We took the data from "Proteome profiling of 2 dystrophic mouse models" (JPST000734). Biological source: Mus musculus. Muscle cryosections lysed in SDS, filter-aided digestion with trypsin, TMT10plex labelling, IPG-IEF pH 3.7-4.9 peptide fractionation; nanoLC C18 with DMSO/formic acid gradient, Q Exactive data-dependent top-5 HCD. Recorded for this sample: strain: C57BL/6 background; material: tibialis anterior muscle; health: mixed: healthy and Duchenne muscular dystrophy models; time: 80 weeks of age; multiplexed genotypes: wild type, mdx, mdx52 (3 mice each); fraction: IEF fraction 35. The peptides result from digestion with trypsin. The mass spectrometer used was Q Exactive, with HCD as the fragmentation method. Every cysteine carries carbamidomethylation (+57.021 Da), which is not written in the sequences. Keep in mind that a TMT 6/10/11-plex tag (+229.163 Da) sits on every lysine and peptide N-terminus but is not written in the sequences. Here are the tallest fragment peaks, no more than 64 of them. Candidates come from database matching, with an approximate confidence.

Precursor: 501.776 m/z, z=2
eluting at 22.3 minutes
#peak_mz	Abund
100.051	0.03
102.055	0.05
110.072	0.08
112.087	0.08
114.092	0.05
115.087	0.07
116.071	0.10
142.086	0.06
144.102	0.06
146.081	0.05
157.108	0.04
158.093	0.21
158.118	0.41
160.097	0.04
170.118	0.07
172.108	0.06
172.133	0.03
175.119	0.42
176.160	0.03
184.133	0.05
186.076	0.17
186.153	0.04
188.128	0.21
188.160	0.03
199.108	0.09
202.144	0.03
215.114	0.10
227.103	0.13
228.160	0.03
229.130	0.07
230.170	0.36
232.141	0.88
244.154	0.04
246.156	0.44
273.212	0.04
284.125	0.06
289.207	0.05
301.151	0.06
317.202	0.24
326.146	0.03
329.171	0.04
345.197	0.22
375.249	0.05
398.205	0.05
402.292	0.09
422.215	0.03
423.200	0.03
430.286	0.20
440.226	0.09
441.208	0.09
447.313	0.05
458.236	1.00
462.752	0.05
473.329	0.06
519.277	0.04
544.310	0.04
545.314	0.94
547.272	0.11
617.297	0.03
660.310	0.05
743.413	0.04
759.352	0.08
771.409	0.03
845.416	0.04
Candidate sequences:
  SLDPEGR: very likely, 90%
Modified residues: only the fixed ones
Elemental formula: C39[13C]4H72N11[15N]O15
Calculated mass: 1001.5345 Da
Cleavages seen: 5 of 6
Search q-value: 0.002
From protein: TBC1 domain family member 15 (Tbc1d15, Q9CXF4)
Residues: 308-314
Identified fragments: 102.06 -> imm E | 112.09 -> imm R-NH3 | 157.11 -> y1-H2O | 158.09 -> y1-NH3 | 175.12 -> y1 | 199.11 -> internal PE-CO | 215.11 -> y2-NH3 | 227.10 -> internal PE | 230.17 -> whole tag | 232.14 -> y2 | 284.13 -> internal PEG | 289.21 -> a1 | 317.20 -> b1 | 402.29 -> a2 | 430.29 -> b2 | 440.23 -> y4-H2O | 441.21 -> y4-NH3 | 458.24 -> y4 | 545.31 -> b3 | 743.41 -> a5 | 771.41 -> b5